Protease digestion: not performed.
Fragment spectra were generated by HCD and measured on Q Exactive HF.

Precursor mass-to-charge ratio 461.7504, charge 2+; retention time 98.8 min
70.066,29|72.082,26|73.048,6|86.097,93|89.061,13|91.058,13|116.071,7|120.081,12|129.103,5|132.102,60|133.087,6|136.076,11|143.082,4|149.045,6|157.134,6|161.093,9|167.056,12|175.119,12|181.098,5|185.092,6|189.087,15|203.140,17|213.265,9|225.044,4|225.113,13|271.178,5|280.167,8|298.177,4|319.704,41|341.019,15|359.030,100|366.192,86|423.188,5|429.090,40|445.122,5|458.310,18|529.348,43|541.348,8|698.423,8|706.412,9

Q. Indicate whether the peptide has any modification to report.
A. No, none.

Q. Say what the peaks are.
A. y1 +L (132.102) | y2 +A (203.140) | b2 +ST (189.087) | b4 +FS (423.188) | a2 (161.093) | internal-PSL-18 (280.167) | internal-PSL (298.177) | imm P (70.066) | imm L/I (86.097) | imm F (120.081)

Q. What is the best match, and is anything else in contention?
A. STFSPSLAL
How sure: 0.95

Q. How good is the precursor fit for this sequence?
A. The theoretical value, m/z 461.7477, yields a relative error of +6.0 ppm.